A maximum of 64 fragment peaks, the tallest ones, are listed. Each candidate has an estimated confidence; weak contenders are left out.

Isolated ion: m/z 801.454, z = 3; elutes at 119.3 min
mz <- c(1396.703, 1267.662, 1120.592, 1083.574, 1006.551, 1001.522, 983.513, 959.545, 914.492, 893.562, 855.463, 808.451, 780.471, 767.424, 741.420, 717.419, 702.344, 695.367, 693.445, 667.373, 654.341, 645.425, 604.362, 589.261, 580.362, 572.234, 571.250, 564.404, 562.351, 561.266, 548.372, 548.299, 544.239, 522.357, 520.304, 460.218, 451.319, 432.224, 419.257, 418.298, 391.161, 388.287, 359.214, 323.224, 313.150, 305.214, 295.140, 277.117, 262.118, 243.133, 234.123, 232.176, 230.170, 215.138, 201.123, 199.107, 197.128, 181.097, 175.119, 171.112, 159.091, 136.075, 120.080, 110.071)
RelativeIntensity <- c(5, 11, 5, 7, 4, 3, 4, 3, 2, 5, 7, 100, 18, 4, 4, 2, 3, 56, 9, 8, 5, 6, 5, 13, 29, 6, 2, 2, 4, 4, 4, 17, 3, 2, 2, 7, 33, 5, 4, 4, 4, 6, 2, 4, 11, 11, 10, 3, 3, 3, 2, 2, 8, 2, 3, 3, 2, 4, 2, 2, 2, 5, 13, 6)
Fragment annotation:
808.45: b4
695.37: b3
451.32: y1
580.36: y2
780.47: y4
548.30: b2
120.08: immonium F
589.26: int PTNFE
313.15: int PTN
305.21: cleaved tag
1267.66: b8
295.14: int PTN-H2O
693.45: y3
667.37: a3
460.22: int PTNF
1120.59: b7
893.56: y5
1396.70: b9
181.10: int PT-H2O
391.16: int NFE
419.26: b1
562.35: y2-H2O
1006.55: b6
277.12: int EF
199.11: int PT
262.12: int NF
243.13: int EI
702.34: int PTNFEI
201.12: int LS
520.30: a2
171.11: int PT-CO
234.12: int NF-CO
215.14: int EI-CO
Candidate peptides:
#1 (tmtpro)-NEFIPTNFEILSLEK(tmtpro), 99%
Calculated mass: 2401.3390 Da; Share of listed intensity explained: 77%; Protein match: Insulin-degrading enzyme (Ide, Q9JHR7); Residues: 528-542; Neutral mass: 2401.340 Da
Likely co-fragmented peptide: (tmtpro)-FSDLFSLAEEYEDSSTK(tmtpro)PPK(tmtpro) (4+, m/z 801.43): y2 548.37, y3 645.43, b3 654.34, b4 767.42, b5 914.49, b6 1001.52

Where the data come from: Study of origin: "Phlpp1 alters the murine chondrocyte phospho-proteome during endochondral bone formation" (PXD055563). Species sampled: Mus musculus. Conditions of this sample: material: chondrocytes; extract: total protein (unenriched); fraction: 09. The proteins underwent trypsin digestion. The measurements were made on Orbitrap Fusion Lumos.